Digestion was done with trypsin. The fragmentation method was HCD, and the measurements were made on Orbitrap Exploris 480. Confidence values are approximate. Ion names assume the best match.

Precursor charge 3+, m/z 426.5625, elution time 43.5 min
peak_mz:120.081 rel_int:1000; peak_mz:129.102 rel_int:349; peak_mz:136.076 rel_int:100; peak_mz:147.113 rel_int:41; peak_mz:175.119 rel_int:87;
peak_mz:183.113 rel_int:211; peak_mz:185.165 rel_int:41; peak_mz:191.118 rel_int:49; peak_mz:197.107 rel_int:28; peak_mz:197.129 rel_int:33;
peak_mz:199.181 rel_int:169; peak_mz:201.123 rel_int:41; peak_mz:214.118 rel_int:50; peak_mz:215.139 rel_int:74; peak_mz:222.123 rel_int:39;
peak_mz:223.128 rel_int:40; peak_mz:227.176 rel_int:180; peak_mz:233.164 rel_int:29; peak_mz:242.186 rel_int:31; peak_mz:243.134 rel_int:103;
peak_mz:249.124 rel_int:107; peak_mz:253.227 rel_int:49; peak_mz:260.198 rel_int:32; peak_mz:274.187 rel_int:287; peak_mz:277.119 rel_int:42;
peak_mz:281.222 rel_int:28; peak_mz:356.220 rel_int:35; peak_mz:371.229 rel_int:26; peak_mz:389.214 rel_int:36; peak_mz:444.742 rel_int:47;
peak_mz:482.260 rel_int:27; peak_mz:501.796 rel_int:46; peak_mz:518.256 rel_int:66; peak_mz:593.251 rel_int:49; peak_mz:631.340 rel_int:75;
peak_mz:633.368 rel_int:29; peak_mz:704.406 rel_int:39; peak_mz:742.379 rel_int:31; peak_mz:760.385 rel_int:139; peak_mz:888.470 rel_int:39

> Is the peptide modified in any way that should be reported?
No.

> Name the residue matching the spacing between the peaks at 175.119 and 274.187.
Spacing 99.068 -> valine (V), residue mass 99.068.

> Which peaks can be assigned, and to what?
175.119 (y1 +R), 274.187 (y2 +V), 389.214 (y3 +D), 518.256 (y4 +E), 631.340 (y5 +I), 760.385 (y6 +E), 888.470 (y7 +K), 444.742 (y7 2+), 277.119 (b2 +FE), 742.379 (y6-H2O), 249.124 (a2), 215.139 (int. EL-CO), 242.186 (int. LK), 243.134 (int. EL), 371.229 (int. ELK), 120.081 (imm F)

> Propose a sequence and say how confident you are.
FELKEIEDVR
Estimated probability: 99%
Runners-up: none

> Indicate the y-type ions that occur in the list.
y1, y2, y3, y4, y5, y6 and y7.

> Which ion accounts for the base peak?
That's imm F at m/z 120.081, in other words the immonium ion of phenylalanine.